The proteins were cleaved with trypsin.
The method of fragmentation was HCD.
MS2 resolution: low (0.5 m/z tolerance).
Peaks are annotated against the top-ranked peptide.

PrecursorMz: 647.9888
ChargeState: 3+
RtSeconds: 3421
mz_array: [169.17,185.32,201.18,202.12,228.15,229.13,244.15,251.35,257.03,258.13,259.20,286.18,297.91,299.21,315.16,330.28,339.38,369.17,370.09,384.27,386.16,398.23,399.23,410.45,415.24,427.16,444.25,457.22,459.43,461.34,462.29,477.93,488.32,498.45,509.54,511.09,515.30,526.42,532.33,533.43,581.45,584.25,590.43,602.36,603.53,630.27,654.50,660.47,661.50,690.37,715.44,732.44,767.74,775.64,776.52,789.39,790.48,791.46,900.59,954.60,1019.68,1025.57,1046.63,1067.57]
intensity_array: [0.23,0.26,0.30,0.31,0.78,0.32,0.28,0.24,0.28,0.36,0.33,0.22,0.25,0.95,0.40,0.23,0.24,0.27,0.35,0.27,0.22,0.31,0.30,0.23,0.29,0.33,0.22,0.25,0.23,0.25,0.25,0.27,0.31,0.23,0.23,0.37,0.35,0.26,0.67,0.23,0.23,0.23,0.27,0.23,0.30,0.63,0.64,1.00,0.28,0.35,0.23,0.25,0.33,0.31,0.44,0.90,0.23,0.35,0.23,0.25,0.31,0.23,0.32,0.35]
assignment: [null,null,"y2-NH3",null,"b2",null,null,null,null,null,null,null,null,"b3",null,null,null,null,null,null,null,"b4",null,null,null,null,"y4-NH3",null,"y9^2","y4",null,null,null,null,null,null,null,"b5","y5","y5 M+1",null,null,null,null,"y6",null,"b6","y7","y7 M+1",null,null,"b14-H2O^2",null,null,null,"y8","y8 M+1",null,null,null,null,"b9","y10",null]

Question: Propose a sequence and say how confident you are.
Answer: VQAVQQLEEQEGAAQDAK - 99%

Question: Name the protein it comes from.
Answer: Chaperone protein DnaK (dnaK, Q9RY23), residues 540 to 557.

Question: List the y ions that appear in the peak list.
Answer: y4, y5, y6, y7, y8, y9 and y10.

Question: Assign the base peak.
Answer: That's y7 at m/z 660.47, in other words the last 7 residues (GAAQDAK), charge 1+.